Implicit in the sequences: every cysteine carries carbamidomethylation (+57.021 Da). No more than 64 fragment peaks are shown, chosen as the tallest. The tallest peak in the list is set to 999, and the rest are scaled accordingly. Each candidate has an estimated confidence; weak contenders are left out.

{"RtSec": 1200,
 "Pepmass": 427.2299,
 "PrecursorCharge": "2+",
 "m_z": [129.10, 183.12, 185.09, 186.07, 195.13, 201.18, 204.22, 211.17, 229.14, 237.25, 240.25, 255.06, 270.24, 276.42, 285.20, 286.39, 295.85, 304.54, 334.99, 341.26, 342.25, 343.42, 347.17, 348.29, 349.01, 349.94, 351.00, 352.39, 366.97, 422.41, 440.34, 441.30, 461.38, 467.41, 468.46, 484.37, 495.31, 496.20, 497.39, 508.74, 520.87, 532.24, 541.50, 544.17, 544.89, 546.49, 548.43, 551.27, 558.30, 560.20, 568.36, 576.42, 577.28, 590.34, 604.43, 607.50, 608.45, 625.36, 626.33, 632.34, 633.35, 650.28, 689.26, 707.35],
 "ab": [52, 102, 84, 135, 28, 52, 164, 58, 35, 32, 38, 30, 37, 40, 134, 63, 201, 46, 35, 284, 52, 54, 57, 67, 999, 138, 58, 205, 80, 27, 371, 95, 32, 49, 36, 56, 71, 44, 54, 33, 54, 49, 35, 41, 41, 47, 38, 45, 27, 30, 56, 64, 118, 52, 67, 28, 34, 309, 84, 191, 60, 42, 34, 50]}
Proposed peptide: EVGQVHGK
P(correct): 99%
Mods: none
Molecular formula: C36H60N12O12
Theoretical neutral mass: 852.4454 Da
Precursor mass error: -0.1 ppm
Share of listed intensity explained: 30%
Bond coverage: 5 of 7
Observed mass: 852.445 Da
Interpreted peaks:
a2+: 201.18
y2+: 204.22
b2-H2O+: 211.17
b2+: 229.14
y3+: 341.26
y4+: 440.34
y4+ M+1: 441.30
b5-H2O+: 495.31
y5+: 568.36
y6+: 625.36
y6+ M+1: 626.33
b6-H2O+: 632.34

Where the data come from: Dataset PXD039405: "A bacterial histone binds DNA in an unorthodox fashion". The sample: organism: Bdellovibrio bacteriovorus; material: cells; extract: sucrose gradient top fraction (soluble cytosolic proteins); method: LTQ Orbitrap Velos, CID, 120 min stepped gradient. Proteins were digested with trypsin. The fragments were produced by CID. Low-resolution MS/MS; allow 0.5 m/z on fragment masses.